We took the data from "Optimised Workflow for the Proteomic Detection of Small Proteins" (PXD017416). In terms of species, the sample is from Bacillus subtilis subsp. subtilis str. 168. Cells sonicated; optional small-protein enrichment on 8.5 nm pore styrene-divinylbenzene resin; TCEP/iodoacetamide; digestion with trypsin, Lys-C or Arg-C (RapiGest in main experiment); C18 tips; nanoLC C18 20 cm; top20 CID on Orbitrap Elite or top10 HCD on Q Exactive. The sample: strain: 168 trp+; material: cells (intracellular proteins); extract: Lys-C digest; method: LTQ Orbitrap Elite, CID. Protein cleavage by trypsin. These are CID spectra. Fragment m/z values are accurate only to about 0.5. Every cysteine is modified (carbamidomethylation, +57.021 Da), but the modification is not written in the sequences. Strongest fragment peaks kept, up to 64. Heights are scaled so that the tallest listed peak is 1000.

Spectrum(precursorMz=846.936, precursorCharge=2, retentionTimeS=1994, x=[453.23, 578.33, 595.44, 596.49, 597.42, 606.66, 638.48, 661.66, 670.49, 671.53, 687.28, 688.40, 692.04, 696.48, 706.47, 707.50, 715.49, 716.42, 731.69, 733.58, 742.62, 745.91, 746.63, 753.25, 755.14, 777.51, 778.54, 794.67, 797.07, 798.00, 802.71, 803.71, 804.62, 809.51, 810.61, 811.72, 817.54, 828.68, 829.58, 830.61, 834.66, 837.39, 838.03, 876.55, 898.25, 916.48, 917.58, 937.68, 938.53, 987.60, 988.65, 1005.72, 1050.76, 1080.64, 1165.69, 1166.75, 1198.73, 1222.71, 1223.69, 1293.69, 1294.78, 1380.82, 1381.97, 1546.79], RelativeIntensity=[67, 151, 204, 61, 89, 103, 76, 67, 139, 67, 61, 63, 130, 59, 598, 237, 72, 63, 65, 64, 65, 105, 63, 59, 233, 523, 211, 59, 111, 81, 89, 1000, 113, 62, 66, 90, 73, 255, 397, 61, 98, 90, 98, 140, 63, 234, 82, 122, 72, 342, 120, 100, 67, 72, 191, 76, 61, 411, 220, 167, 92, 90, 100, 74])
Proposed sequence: AIQSAGCEVAPYSIVK, high
Formula: C74H121N19O24S
Calculated mass: 1691.8553 Da
Explained intensity: 54%
Backbone bonds with an ion: 11 of 15
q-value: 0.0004
Precursor neutral mass: 1691.857 Da
Peak assignments: y6 = 706.47, y7 = 777.51, y11 = 1222.71, b10 = 987.60, y6 M+1 = 707.50, b9 = 916.48, y14 2+ = 755.14, y11 M+1 = 1223.69, y7 M+1 = 778.54, y10 = 1165.69, y12 = 1293.69, y8 = 876.55, b7-H2O = 670.49, b10 M+1 = 988.65, y14-H2O 2+ = 745.91, y9 = 1005.72, p-H2O 2+ = 838.03, y12 M+1 = 1294.78, y13 = 1380.82, y15 2+ = 811.72, y15-H2O 2+ = 802.71, b9 M+1 = 917.58, y12-H2O 2+ = 638.48, y10 M+1 = 1166.75, b15 = 1546.79, b8 = 817.54, b5-H2O = 453.23, b7-H2O M+1 = 671.53, b7 = 688.40